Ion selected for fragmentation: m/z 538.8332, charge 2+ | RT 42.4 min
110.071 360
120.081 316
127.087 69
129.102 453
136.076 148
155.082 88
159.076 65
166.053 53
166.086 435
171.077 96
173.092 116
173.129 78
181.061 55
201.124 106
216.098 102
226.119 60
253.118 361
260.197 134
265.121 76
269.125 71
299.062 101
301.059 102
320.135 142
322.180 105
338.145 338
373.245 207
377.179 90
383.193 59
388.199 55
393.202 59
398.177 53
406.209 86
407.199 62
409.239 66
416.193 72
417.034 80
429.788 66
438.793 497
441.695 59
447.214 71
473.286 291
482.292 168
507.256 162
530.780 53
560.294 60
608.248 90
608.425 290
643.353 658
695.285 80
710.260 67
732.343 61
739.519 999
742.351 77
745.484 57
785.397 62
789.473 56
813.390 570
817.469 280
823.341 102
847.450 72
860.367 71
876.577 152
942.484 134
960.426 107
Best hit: AEHPRLLKL [0.99]
Modified residues: none | Chemical formula: C49H85N15O12 | Calculated monoisotopic mass: 1075.6502 Da | Share of listed intensity explained: 36% | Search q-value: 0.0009 | From protein: N-acetylgalactosamine kinase (GALK2, Q01415) | Residues: 14-22 | Order not fixed by the main ion series: A1-E2, P4-L7
Identified fragments:
* 110.071 = imm. H
* 173.092 = a2
* 260.197 = y2
* 320.135 = b3-H2O
* 338.145 = b3
* 409.239 = b7 2+
* 438.793 = y7 2+
* 473.286 = b8 2+
* 608.425 = internal PRLLK
* 739.519 = y6
* 789.473 = a7
* 817.469 = b7
* 876.577 = y7

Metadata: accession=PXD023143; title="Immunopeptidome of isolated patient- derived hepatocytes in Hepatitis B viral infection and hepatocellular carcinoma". Sample source (organism): Homo sapiens. Experimental condition: extract: HLA-I bound peptides (immunoprecipitation). These are peptides measured without any protease digest. MS instrument: Orbitrap Fusion Lumos | fragmentation: HCD.